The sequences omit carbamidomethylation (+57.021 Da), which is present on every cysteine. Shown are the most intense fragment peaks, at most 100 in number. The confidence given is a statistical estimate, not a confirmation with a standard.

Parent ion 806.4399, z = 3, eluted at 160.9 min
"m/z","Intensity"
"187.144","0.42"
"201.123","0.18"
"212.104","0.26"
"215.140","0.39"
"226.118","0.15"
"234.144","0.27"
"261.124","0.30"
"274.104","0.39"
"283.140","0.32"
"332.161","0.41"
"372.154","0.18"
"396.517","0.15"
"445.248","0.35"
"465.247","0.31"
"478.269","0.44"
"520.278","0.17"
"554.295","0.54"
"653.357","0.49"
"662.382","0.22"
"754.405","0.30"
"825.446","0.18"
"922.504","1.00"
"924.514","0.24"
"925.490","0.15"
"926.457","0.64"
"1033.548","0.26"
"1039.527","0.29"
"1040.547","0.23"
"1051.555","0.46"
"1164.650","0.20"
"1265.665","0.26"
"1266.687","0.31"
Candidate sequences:
1. NPASLAVTGDLLTIEPYAIMLSK, 98%
Mods: none; Calculated monoisotopic mass: 2416.2923 Da; Intensity explained: 85%; Bond coverage: 15 of 22; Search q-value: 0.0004; From protein: ABC-type transporter, periplasmic component, probable glutamate and aspartate transporter (Rmet_2540, Q1LKA9); Residues: 226-248; Taxon: Cupriavidus metallidurans; Observed mass: 2416.298 Da
Marked peaks:
ion	m/z
int LT-CO	187.144
int SL	201.123
b2	212.104
int LT	215.140
y2	234.144
int PY	261.124
int TGD	274.104
b3	283.140
int PYA	332.161
int IMLS	445.248
b5-H2O	465.247
y4	478.269
b6	554.295
b7	653.357
y6	662.382
b8	754.405
y7	825.446
y8	922.504
b10	926.457
y9-H2O	1033.548
b11	1039.527
y9	1051.555
y10	1164.650
y11	1265.665

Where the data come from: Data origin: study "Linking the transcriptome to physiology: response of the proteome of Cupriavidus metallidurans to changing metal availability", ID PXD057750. The sample was sourced from Cupriavidus metallidurans CH34. Sample details: medium: Tris-buffered mineral salt medium with sodium gluconate. The protein sample was treated with trypsin for digestion. Instrument and fragmentation method: Orbitrap Exploris 480, HCD.